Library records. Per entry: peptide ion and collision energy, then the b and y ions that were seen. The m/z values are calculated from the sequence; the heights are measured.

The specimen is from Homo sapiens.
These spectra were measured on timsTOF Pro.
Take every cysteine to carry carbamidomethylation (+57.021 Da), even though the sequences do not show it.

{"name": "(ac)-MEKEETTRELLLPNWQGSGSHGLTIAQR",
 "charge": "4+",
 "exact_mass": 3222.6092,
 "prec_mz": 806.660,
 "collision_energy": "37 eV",
 "data": [[374.21, 0.358, "y3+"], [520.29, 0.302, "y10++"], [560.24, 0.195, "b4+"], [588.35, 0.294, "y5+"], [592.31, 0.450, "y12++"], [689.28, 0.213, "b5+"], [701.85, 0.344, "b11++"], [749.38, 0.323, "y14++"], [758.39, 0.121, "b12++"], [758.45, 0.326, "y7+"], [790.33, 0.227, "b6+"], [806.92, 1.000, "b13++"], [854.93, 0.309, "y16++"], [1024.56, 0.245, "y19++"], [1039.56, 0.135, "y10+"]]}

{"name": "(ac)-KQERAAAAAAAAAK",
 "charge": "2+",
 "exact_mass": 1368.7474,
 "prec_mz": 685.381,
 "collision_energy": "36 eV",
 "data": [[289.19, 0.287, "y3+"], [360.22, 0.368, "y4+"], [431.26, 0.605, "y5+"], [502.30, 0.377, "y6+"], [573.34, 0.727, "y7+"], [584.32, 0.260, "b4+"], [644.37, 1.000, "y8+"], [715.41, 0.758, "y9+"], [786.45, 0.717, "y10+"], [1071.59, 0.381, "y12+"]]}

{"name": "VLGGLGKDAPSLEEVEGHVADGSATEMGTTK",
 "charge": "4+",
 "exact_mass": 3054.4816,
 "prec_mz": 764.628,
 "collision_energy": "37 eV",
 "data": [[440.29, 0.278, "b5+"], [498.28, 0.651, "b11++"], [537.27, 0.349, "y5+"], [625.40, 0.389, "b7+"], [666.31, 0.508, "y6+"], [702.82, 1.000, "y14++"], [767.36, 0.476, "y7+"], [811.47, 0.437, "b9+"], [838.40, 0.675, "y8+"], [845.39, 0.635, "y17++"], [894.96, 0.524, "b18++"], [909.91, 0.659, "y18++"], [974.43, 0.738, "y19++"], [995.55, 0.262, "b11+"], [1097.48, 0.500, "y11+"], [1158.54, 0.484, "y23++"], [1168.52, 0.389, "y12+"], [1216.05, 0.468, "y24++"], [1267.58, 0.095, "y13+"]]}